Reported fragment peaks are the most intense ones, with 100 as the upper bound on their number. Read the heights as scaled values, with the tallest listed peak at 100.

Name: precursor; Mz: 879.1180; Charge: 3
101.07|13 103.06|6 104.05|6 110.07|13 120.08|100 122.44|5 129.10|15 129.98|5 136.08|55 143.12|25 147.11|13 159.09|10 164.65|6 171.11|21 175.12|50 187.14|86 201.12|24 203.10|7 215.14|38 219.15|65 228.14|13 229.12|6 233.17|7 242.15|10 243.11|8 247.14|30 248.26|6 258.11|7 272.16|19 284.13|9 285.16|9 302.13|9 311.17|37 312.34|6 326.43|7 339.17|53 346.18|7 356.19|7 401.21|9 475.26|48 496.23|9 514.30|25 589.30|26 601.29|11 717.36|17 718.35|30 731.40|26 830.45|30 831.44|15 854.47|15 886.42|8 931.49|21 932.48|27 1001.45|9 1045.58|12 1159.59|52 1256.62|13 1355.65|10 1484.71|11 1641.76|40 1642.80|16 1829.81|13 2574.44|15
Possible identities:
- [Gln->pyro-Glu]-QGAVLEAGLTDIEVEC[Carbamidomethyl]LPKDLPER (90%)
Elemental formula: C114H187N29O40S | Theoretical neutral mass: 2634.3211 Da | Explained intensity: 17% | Protein match: Large ribosomal subunit protein bL25 (rplY, A0A0B7GS07) | Neutral mass: 2634.332 Da | Residues the ladder does not order: Q1-V4, L5-I12, E13-V14, E15-L17, P18-D20, P22-E23
Peak assignments: y1 +R 175.12, y3 +PE 401.21, y4 +L 514.30, y7 +PKD 854.47, y10 +EC[Carbamidomethyl]L 1256.62, y12 +EV 1484.71, b4 339.17, a4 311.17, immonium Q 101.07
Probable co-eluting peptide: FVAETMLNQLDNVDLTIQNSGGVR [z=3] - b2 247.14, y5 475.26, y6 589.30, y7 717.36, y8 830.45, y9 931.49

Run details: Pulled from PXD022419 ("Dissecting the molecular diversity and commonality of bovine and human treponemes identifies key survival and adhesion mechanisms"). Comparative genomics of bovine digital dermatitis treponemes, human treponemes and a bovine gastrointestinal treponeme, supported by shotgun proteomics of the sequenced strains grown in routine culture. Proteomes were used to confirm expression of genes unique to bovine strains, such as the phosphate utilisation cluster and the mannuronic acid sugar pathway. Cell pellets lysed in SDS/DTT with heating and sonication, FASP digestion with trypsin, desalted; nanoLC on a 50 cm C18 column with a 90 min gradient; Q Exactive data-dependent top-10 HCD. Recorded for this sample: material: cell pellet. Peptides were generated by digestion with trypsin. Spectra were acquired on Q Exactive.